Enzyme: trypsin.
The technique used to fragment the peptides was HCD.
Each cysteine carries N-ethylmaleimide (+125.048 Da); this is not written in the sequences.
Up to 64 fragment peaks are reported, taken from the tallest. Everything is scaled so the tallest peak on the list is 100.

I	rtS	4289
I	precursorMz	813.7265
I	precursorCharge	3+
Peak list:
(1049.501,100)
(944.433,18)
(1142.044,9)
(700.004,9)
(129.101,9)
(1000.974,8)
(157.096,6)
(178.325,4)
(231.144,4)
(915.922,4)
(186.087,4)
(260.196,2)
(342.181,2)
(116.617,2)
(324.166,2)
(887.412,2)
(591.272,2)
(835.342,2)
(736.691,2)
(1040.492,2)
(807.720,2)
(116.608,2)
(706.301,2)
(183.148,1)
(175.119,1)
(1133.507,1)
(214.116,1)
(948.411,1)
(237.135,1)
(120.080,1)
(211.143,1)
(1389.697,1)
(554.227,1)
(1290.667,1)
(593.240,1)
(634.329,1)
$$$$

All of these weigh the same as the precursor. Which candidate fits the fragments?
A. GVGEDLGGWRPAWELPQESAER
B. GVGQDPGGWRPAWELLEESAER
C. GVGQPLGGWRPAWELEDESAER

GVGQPLGGWRPAWELEDESAER, candidate C. Matches (b and y ions) = 5 for A, 7 for B and 13 for C.

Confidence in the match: firm, 99%
Matched peaks: 1049.501 y18^2 | 944.433 y16^2 | 1142.044 y20^2 | 129.101 a2 | 1000.974 y17^2 | 157.096 b2 | 915.922 y15^2 | 186.087 int. GQ | 342.181 b4 | 324.166 b4-18 | 887.412 y14^2 | 591.272 y5 | 835.342 y7 | 1040.492 y18-18^2 | 807.720 precursor-18^3 | 706.301 y6 | 183.148 int. PL-28 | 175.119 y1 | 214.116 b3 | 211.143 int. PL